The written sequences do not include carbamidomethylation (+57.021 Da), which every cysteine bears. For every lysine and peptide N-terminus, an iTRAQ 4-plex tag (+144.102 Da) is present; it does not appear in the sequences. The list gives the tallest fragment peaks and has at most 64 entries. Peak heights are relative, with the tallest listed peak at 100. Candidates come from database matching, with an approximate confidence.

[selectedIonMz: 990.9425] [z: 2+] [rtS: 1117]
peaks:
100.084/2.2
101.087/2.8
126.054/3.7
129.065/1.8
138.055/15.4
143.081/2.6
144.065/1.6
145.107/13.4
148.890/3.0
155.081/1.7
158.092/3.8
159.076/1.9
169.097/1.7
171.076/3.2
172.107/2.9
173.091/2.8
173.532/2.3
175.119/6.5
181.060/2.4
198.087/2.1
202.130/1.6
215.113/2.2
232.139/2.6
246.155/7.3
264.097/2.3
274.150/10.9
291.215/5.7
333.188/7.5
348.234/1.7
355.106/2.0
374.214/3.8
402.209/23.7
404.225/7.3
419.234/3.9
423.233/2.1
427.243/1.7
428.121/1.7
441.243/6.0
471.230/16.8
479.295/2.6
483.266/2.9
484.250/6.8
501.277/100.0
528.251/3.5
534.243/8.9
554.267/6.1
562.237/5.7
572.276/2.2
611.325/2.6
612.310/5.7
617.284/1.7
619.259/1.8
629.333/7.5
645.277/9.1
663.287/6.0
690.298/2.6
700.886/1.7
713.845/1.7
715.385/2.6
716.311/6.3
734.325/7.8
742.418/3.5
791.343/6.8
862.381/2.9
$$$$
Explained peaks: 175.119 [y1], 232.139 [y2], 333.188 [y3], 404.225 [y4], 501.277 [y5], 629.333 [y6], 742.418 [y7], 274.150 [b1], 402.209 [b2], 562.237 [b3], 663.287 [b4], 734.325 [b5], 791.343 [b6], 862.381 [b7], 158.092 [y1-NH3], 215.113 [y2-NH3], 483.266 [y5-H2O], 484.250 [y5-NH3], 611.325 [y6-H2O], 612.310 [y6-NH3], 645.277 [b4-H2O], 716.311 [b5-H2O], 246.155 [a1], 374.214 [a2], 534.243 [a3], 129.065 [int(AG)], 155.081 [int(TA-H2O)], 159.076 [int(TG)], 169.097 [int(PA)], 173.091 [int(TA)]
Assignment: EQCTAGAGCCLQPATGR
Estimated confidence: 99%
Modified residues: only the fixed ones
Formula: C74[13C]3H129N26[15N]O28S3
Calculated mass: 1979.8734 Da
Precursor error: -1.5 ppm
Explained intensity: 67%
Source protein: Tenascin (TNC, P24821)
Residues: 138-154
Observed mass: 1979.870 Da
Residues whose order the peaks leave open: G8-C10

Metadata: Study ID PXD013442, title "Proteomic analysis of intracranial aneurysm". Derived from Homo sapiens. The peptides result from digestion with trypsin. Measured on LTQ Orbitrap (HCD).